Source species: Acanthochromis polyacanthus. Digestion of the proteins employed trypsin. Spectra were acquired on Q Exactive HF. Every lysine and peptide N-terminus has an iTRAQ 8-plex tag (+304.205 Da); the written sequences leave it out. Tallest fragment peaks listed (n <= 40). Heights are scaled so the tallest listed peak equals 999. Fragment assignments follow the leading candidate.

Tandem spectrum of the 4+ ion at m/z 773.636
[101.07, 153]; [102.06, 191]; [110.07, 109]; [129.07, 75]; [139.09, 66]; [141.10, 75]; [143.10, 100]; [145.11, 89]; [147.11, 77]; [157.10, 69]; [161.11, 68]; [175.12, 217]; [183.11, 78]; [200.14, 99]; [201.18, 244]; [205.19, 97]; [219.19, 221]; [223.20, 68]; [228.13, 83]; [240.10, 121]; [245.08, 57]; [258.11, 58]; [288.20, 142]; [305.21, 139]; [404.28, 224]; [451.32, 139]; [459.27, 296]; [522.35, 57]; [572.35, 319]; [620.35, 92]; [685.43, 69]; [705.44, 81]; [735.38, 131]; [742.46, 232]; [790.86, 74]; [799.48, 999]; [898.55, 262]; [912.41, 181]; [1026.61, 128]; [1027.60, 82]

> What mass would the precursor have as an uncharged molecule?
3090.515 Da = 4 × (m/z − 1.00728).

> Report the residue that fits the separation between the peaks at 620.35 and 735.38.
The residue mass of aspartate (D) is 115.03, which matches the gap of 115.03.

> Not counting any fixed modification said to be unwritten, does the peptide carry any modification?
No.

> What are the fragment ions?
175.12 is y1 +R, 288.20 is y2 +L, 459.27 is y4 +GN, 572.35 is y5 +I, 685.43 is y6 +I, 742.46 is y7 +G, 799.48 is y8 +G, 898.55 is y9 +V, 1026.61 is y10 +Q, 404.28 is b1 +V, 620.35 is b3 +TD, 735.38 is b4 +D, 790.86 is b11^2, 912.41 is b13^2 +EN, 157.10 is internal-VG, 200.14 is internal-NL-28, 228.13 is internal-NL, 240.10 is internal-EQ-18, 245.08 is internal-DE, 258.11 is internal-EQ, 101.07 is Q immonium, 102.06 is E immonium

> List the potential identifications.
VTDDARENEMDENLEQVGGIIGNLR (0.99)

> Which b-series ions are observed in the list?
b1, b3, b4, b11 and b13.

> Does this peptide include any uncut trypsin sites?
The missed-cleavage count is 1, with no cut after R6.